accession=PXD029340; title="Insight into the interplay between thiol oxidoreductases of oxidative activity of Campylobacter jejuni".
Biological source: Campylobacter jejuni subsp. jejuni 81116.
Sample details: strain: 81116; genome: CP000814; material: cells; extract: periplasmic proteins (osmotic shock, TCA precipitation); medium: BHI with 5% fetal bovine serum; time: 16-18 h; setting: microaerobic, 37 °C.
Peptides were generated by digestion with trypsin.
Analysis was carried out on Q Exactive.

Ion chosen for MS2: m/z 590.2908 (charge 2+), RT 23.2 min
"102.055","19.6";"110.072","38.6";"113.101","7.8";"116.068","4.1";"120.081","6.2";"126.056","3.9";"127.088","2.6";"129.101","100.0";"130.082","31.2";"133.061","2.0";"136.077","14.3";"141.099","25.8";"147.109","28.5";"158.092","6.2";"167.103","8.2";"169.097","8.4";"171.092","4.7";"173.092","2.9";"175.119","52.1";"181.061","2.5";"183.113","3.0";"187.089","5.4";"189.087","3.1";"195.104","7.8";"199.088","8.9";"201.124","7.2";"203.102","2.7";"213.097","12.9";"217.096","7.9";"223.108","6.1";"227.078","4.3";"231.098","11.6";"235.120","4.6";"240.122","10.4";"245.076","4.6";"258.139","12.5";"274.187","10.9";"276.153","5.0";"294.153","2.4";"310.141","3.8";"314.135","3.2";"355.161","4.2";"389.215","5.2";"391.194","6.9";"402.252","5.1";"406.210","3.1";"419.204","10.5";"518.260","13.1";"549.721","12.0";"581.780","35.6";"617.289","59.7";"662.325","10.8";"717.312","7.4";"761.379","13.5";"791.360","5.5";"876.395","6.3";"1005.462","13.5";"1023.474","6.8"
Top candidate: RFDKDEVDR 0.99
Mods: none
Theoretical neutral mass: 1178.5680 Da
Mass error: -0.8 ppm
Matched intensity: 28%
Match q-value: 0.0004
Source protein: Acyl-[acyl-carrier-protein]--UDP-N-acetylglucosamine O-acyltransferase (lpxA, A8FK63)
Precursor neutral mass: 1178.567 Da
Order taken from the database: F2-D3, K4-D5, V7-D8
Labelled peaks:
m/z 102.055: imm E
m/z 120.081: imm F
m/z 158.092: y1-17
m/z 175.119: y1
m/z 389.215: y3
m/z 391.194: int(FDK)
m/z 419.204: b3
m/z 518.260: y4
m/z 581.780: prec-17^2
m/z 662.325: b5
m/z 761.379: y6
m/z 1005.462: b8
m/z 1023.474: y8